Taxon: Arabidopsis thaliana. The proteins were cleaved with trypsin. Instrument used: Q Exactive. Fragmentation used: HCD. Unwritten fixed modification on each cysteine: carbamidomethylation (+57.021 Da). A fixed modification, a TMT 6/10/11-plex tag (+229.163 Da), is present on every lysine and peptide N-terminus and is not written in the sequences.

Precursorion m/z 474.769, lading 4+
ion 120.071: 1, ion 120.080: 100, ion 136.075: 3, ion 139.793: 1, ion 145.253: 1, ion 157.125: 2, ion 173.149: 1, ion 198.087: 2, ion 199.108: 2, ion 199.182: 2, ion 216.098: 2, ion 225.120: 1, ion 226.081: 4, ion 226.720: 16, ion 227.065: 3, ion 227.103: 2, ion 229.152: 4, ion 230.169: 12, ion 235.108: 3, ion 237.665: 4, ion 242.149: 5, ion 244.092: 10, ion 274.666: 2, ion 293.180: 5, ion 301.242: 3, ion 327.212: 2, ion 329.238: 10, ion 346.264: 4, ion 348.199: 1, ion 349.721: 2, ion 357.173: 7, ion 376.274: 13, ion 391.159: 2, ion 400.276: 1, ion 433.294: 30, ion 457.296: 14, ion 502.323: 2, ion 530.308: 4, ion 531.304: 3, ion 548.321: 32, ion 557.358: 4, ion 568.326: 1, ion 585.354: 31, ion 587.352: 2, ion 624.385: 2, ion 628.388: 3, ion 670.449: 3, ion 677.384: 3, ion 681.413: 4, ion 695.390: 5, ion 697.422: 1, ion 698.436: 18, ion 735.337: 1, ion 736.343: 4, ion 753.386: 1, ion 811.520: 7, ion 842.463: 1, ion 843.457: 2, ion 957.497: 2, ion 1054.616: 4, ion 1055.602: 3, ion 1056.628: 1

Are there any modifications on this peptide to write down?
Yes, as follows: deamidation on N10.

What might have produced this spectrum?
1. VQQLLQDFFN(+0.98)GK | 99%

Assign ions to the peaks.
376.274 → y1
433.294 → y2
548.321 → y3
274.666 → y3 2+
695.390 → y4
348.199 → y4 2+
842.463 → y5
329.238 → b1
457.296 → b2
585.354 → b3
698.436 → b4
811.520 → b5
1054.616 → b7
530.308 → y3-H2O
677.384 → y4-H2O
568.326 → b3-NH3
681.413 → b4-NH3
301.242 → a1
557.358 → a3
670.449 → a4
216.098 → internal QD-CO
242.149 → internal QL
244.092 → internal QD
357.173 → internal LQD
391.159 → internal QDF
120.080 → imm F
230.169 → tag ion
531.304 → y3-H2O iso1
1055.602 → b7 iso1

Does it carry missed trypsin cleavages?
Count: 0.

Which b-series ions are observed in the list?
b1, b2, b3, b4, b5 and b7.

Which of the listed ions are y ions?
y1, y2, y3, y4 and y5.